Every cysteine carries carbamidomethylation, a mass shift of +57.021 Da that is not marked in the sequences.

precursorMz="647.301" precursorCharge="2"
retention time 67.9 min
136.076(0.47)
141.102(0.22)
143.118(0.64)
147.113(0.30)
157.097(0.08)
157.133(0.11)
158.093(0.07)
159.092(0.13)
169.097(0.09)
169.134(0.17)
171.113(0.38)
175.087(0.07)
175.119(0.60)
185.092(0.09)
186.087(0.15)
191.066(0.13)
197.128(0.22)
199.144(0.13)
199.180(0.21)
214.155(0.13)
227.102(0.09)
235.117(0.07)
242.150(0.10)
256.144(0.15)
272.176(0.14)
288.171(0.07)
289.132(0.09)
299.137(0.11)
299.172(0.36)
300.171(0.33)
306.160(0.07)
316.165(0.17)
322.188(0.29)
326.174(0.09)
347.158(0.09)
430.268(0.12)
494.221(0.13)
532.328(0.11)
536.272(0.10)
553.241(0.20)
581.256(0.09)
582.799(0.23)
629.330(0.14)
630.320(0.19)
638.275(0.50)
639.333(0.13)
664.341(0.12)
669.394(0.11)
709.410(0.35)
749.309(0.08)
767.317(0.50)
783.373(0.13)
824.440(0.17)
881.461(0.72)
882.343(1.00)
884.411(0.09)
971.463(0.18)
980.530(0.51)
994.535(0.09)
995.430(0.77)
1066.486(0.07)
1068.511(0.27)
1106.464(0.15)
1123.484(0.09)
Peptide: GLQIDEGSGMMR (prob. 99%)
Calculated mass: 1292.5853 Da
Explained intensity: 43%
Backbone bonds with an ion: 9 of 11
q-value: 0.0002
Species: Bombyx mori
Observed mass: 1292.587 Da
Order taken from the database: G1-L2, G9-M10
Labelled peaks: y8 at 882.343 | y9 at 995.430 | a2 at 143.118 | y1 at 175.119 | y6 at 638.275 | y7 at 767.317 | b2 at 171.113 | b3 at 299.172 | y10-H2O 2+ at 553.241 | y10-NH3 at 1106.464 | y4 at 494.221 | int(LQ-CO) at 214.155 | int(LQ) at 242.150 | y5 at 581.256 | y2-NH3 at 289.132 | y10 at 1123.484 | y7-H2O at 749.309 | y1-NH3 at 158.093 | y2 at 306.160

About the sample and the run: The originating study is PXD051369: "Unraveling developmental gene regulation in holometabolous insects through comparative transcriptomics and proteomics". The sample originates from Bombyx mori. Digestion: trypsin. Tandem mass spectra were obtained on Orbitrap Exploris 480 by means of HCD fragmentation.